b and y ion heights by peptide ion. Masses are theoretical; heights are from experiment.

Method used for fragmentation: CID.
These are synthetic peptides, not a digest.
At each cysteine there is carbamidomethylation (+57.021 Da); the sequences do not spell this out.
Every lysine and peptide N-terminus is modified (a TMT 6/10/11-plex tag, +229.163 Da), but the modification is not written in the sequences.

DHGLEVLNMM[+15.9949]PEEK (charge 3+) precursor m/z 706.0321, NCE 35
345.197 = 30 = b1
366.210 = 130 = y4^2
376.276 = 130 = y1
391.206 = 70 = b5^2
439.728 = 90 = y5^2
440.740 = 140 = b6^2
482.256 = 30 = b2
497.282 = 80 = b7^2
505.318 = 120 = y2
554.303 = 200 = b8^2
562.270 = 50 = y7^2
618.812 = 70 = y8^2
619.824 = 370 = b9^2
634.361 = 30 = y3
652.362 = 20 = b4
668.346 = 40 = y9^2
693.341 = 1000 = b10^2
731.414 = 840 = y4
732.867 = 280 = y10^2
781.404 = 30 = b5
789.409 = 10 = y11^2
806.389 = 50 = b12^2
870.910 = 70 = b13^2
878.449 = 110 = y5
880.473 = 60 = b6
886.450 = 20 = y13^2
993.557 = 80 = b7
1009.490 = 40 = y6
1107.600 = 60 = b8
1123.532 = 40 = y7
1236.617 = 20 = y8
1238.640 = 40 = b9
1385.675 = 40 = b10

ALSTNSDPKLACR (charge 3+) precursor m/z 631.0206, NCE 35
301.207 = 10 = b1
414.291 = 10 = b2
487.294 = 1000 = y6^2
686.895 = 20 = b9^2
739.385 = 10 = y11^2
743.438 = 20 = b10^2
778.956 = 20 = b11^2
795.927 = 20 = y12^2
858.971 = 20 = b12^2
918.473 = 320 = b7
973.581 = 10 = y6

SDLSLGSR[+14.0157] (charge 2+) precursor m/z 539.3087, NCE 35
189.135 = 100 = y1
276.167 = 10 = y2
317.202 = 70 = b1
333.188 = 40 = y3
432.229 = 1000 = b2
446.272 = 50 = y4
533.304 = 60 = y5
545.313 = 60 = b3
632.345 = 220 = b4
646.388 = 880 = y6
745.429 = 200 = b5
761.415 = 110 = y7
802.451 = 250 = b6
889.483 = 250 = b7

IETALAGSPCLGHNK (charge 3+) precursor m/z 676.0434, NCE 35
314.192 = 280 = y3^2
343.254 = 250 = b1
376.276 = 610 = y1
399.245 = 60 = y5^2
472.297 = 110 = b2
479.261 = 30 = y6^2
490.319 = 720 = y2
527.787 = 1000 = y7^2
571.303 = 130 = y8^2
573.345 = 70 = b3
599.814 = 170 = y9^2
627.378 = 280 = y3
635.332 = 150 = y10^2
644.382 = 330 = b4
684.399 = 470 = y4
691.874 = 100 = y11^2
727.393 = 110 = y12^2
757.466 = 380 = b5
768.906 = 260 = b13^2
777.917 = 200 = y13^2
797.483 = 190 = y5
825.927 = 310 = b14^2
828.503 = 340 = b6
842.438 = 200 = y14^2
885.524 = 160 = b7
957.514 = 80 = y6
972.556 = 680 = b8
1054.567 = 230 = y7
1141.599 = 10 = y8
1198.620 = 50 = y9
1229.640 = 40 = b10
1269.657 = 30 = y10
1342.724 = 70 = b11
1399.745 = 90 = b12

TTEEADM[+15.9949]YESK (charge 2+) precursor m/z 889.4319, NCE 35
331.218 = 70 = b1
376.276 = 130 = y1
432.266 = 60 = b2
463.308 = 460 = y2
561.308 = 270 = b3
592.350 = 140 = y3
690.351 = 310 = b4
724.327 = 10 = y10^2
755.414 = 190 = y4
761.388 = 180 = b5
876.415 = 1000 = b6
902.449 = 450 = y5
1017.476 = 110 = y6
1023.450 = 80 = b7
1088.513 = 220 = y7
1186.514 = 100 = b8
1217.556 = 190 = y8
1315.556 = 280 = b9
1346.598 = 50 = y9
1402.588 = 60 = b10
1447.646 = 130 = y10